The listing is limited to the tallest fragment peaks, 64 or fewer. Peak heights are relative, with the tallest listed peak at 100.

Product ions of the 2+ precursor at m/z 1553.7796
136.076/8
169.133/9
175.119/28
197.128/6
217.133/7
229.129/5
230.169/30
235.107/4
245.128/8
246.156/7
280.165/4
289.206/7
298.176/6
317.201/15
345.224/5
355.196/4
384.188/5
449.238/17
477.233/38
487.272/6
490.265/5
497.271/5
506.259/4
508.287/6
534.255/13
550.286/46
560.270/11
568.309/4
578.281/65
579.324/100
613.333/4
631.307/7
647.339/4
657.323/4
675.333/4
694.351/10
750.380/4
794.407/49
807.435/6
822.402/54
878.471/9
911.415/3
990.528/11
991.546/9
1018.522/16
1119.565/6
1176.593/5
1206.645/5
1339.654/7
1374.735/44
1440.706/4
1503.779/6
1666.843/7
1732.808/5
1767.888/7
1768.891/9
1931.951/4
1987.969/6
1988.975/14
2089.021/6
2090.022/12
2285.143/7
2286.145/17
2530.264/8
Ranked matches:
1. (tmt)-SC(cam)TPFPVTGYTYEPASQLALDAYVAR (prob. 0.99)
Modified residues: a TMT 6/10/11-plex tag on the N-terminus and carbamidomethylation on C2
Theoretical neutral mass: 3105.5320 Da
Mass error: +4.1 ppm
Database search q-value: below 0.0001
Order not fixed by the main ion series: P6-V7, P14-A15, S16-L18
Annotation:
- 579.324: y5
- 578.281: b3
- 822.402: b5
- 794.407: a5
- 550.286: a3
- 1374.735: y13
- 477.233: b2
- 230.169: whole tag
- 175.119: y1
- 449.238: a2
- 2286.145: y21 13C
- 1018.522: b7
- 317.201: b1
- 2090.022: y19 13C
- 990.528: a7
- 560.270: b3-H2O
- 694.351: y6
- 1768.891: y16 13C
- 878.471: y8
- 169.133: int PV-CO
- 245.128: int PF
- 136.076: Imm-Y
- 1767.888: y16
- 246.156: y2
- 2285.143: y21
- 289.206: a1
- 217.133: int PF-CO
- 1666.843: y15
- 1339.654: b10
- 1503.779: y14
- 807.435: y7
- 508.287: y4
- 197.128: int PV
- 1119.565: b8
- 2089.021: y19
- 298.176: int PVT
- 1176.593: b9
- 229.129: y2-NH3
- 1732.808: b13
- 497.271: int PASQL
- 345.224: y3
- 384.188: int PASQ
- 1206.645: y11
- 235.107: int AY
- 647.339: a4
- 657.323: b4-H2O
- 568.309: int PASQLA
- 675.333: b4
- 1440.706: b11
- 355.196: int PVTG
- 280.165: int PVT-H2O

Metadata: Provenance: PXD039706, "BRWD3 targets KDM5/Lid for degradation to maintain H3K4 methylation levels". The specimen is from Drosophila melanogaster. Sample conditions: material: embryos; time: 18-24 h after egg laying; extract: anti-HA immunoprecipitation; mixed conditions: BRWD3-HA IP and Oregon-R control IP, 3 replicates each. Digestion protease: trypsin. Instrument: Orbitrap Fusion, HCD.